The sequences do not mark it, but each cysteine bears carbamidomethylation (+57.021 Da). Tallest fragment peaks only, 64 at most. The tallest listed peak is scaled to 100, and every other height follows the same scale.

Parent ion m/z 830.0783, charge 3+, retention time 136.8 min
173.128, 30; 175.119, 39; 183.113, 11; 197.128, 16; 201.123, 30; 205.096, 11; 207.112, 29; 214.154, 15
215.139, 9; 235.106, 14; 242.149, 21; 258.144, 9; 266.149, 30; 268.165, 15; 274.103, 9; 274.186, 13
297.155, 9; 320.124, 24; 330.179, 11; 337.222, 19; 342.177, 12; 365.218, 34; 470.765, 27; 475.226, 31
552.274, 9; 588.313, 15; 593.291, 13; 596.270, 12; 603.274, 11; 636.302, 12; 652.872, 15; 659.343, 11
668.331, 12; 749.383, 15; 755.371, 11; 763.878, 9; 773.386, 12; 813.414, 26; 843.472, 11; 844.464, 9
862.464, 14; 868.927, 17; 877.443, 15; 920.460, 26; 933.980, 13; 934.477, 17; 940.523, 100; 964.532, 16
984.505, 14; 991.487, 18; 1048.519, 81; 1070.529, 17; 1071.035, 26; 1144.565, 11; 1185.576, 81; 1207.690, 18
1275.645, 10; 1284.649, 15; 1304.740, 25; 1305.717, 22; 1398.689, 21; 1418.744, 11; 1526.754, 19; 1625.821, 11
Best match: LSFGDTLQVQNVHGAFNALGGADR picked at isotope +1
Confidence: moderate, 75%
Other candidates: LSFGDTLQ[Deamidated]VQNVHGAFNALGGADR (very weak, 5%)
Precursor neutral mass: 2487.213 Da (M+1 peak)
Assignments for the first candidate:
m/z 1185.576: y12+
m/z 1048.519: y11+
m/z 175.119: y1+
m/z 475.226: y5+
m/z 173.128: a2+
m/z 201.123: b2+
m/z 207.112: SF-CO internal
m/z 920.460: y9+
m/z 1071.035: y21++ isotope
m/z 813.414: y16++
m/z 320.124: FGD internal
m/z 1398.689: y14+
m/z 242.149: LQ internal
m/z 1526.754: y15+
m/z 991.487: y10+
m/z 934.477: y18++ isotope
m/z 1070.529: y21++
m/z 868.927: y17-NH3++
m/z 197.128: TL-H2O internal
m/z 877.443: y17++
m/z 588.313: y6+
m/z 1284.649: y13+
m/z 214.154: LQ-CO internal
m/z 984.505: y19++
m/z 235.106: SF internal
m/z 933.980: y18++
m/z 593.291: y12++
m/z 773.386: y8+
m/z 342.177: VQN internal
m/z 659.343: y7+
m/z 755.371: y8-H2O+
m/z 1625.821: y16+
m/z 183.113: b2-H2O+
m/z 330.179: y7++
m/z 205.096: FG internal
m/z 603.274: b6-H2O+
m/z 215.139: TL internal
m/z 763.878: y15++
m/z 274.103: GDT internal

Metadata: The origin of the sample is Mus musculus. Sample details: material: whole brain lysate immunoprecipitate; treatment: anti-Gαo IP, GDP; dose: 100 µM nucleotide; extract: gel plug in-gel tryptic digest. The peptides come from proteins digested with trypsin. Analysis was carried out on Q Exactive Plus.